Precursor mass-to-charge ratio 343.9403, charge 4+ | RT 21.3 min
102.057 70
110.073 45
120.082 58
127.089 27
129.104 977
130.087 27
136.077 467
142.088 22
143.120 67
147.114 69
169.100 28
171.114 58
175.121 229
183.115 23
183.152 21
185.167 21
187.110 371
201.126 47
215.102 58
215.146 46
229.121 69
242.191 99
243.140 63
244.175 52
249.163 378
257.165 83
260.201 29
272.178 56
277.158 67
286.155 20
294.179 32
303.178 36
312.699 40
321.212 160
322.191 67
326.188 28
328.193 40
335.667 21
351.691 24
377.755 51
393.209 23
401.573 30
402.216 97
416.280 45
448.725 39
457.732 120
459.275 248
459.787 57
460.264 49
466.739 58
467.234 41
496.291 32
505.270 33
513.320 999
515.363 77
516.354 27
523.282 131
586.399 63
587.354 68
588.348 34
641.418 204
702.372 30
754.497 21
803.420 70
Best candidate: IDVLETDKHFR - 99%
Mods: none
Calculated mass: 1371.7147 Da
Mass error: +12.7 ppm
Protein match: Nucleobindin-2 (NUCB2, P80303)
Protein positions: 62-72
Measured neutral mass: 1371.732 Da
Peptide ends: one end was not made by the enzyme
Assigned peaks: 175.121 (y1), 322.191 (y2), 294.179 (y4^2), 702.372 (y5), 351.691 (y5^2), 803.420 (y6), 402.216 (y6^2), 466.739 (y7^2), 523.282 (y8^2), 229.121 (b2), 328.193 (b3), 393.209 (y6-18^2), 457.732 (y7-18^2), 201.126 (a2), 102.057 (immonium E), 110.073 (immonium H), 120.082 (immonium F)

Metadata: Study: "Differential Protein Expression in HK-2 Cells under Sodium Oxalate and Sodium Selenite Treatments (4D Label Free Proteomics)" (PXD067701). The sample was sourced from Homo sapiens. Conditions of this sample: strain: HK-2; material: cells. The proteins had been digested by trypsin. Instrument: Q Exactive, HCD.